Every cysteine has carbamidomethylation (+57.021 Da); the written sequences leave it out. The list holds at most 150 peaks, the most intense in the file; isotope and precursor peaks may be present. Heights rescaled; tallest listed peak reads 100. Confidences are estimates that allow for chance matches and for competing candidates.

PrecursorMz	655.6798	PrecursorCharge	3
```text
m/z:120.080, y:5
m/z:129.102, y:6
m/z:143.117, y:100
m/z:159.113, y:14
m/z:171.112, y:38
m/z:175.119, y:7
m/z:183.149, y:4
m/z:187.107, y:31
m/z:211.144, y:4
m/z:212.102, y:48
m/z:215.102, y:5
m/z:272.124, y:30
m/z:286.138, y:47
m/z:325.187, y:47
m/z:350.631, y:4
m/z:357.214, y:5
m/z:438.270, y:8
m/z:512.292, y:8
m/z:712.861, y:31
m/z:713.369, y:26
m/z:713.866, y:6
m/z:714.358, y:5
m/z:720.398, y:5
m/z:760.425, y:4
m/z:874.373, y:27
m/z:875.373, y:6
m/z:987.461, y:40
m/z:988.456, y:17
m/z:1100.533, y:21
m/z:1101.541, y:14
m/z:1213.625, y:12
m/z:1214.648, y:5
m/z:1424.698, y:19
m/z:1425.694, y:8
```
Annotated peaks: 143.117 -> a2; 171.112 -> b2; 175.119 -> y1; 187.107 -> internal DV-CO; 212.102 -> internal PN; 215.102 -> internal DV; 272.124 -> internal DVG; 286.138 -> b3; 325.187 -> internal PNL; 438.270 -> internal PNLI; 512.292 -> y4; 712.861 -> y12 2+; 713.369 -> y12 2+ isotope; 713.866 -> y12 2+ 2nd isotope; 714.358 -> y6; 874.373 -> y7; 875.373 -> y7 isotope; 987.461 -> y8; 988.456 -> y8 isotope; 1100.533 -> y9; 1101.541 -> y9 isotope; 1213.625 -> y10; 1424.698 -> y12; 1425.694 -> y12 isotope
Putative peptide: GIDVGVPNLILCSDHTVR
Conf.: very strong, 99%
Modifications: only the fixed ones
Bond coverage: 10 of 17
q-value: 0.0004

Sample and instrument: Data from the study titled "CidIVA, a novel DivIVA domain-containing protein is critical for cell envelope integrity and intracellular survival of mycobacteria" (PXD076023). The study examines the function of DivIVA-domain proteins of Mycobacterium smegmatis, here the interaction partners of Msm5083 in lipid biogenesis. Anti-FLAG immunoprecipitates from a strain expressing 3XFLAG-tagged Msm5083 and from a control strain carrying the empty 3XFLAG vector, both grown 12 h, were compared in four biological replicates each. Digestion enzyme: trypsin. Fragmentation: HCD; instrument: orbitrap.